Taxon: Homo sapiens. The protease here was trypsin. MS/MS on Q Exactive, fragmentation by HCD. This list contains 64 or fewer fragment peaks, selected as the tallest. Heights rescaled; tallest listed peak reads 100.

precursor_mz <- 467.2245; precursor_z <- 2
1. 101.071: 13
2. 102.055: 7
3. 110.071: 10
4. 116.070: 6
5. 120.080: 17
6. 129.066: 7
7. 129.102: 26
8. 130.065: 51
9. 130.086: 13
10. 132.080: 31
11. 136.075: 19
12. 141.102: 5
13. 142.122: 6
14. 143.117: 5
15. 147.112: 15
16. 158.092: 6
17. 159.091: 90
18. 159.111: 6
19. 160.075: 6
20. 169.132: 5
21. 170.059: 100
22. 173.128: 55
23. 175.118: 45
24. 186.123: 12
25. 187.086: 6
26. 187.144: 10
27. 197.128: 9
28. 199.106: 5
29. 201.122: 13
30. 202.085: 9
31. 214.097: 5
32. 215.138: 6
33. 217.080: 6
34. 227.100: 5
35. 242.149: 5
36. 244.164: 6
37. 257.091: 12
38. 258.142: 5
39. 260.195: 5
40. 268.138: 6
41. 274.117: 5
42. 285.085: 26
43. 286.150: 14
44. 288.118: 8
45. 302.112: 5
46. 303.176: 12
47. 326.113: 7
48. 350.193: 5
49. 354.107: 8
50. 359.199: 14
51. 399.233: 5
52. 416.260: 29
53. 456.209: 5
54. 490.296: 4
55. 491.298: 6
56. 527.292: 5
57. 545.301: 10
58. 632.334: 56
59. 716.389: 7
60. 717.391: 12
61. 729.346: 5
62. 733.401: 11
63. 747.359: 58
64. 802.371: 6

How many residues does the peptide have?
Its length is 7 residues.

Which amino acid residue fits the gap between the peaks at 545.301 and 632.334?
With a residue mass of 87.032, serine (S) matches the gap of 87.033.

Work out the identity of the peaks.
y1 = 175.118; y2 = 303.176; y3 = 416.260; y4 = 545.301; y5 = 632.334; y6 = 747.359; b2 = 302.112; y1-NH3 = 158.092; y2-NH3 = 286.150; y3-NH3 = 399.233; y4-H2O = 527.292; y6-H2O = 729.346; a2 = 274.117; imm. Q = 101.071; imm. E = 102.055; imm. W = 159.091

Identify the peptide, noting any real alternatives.
WDSELQR
Probability correct: 0.99

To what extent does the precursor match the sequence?
The error is -0.8 ppm, given a calculated m/z of 467.2249.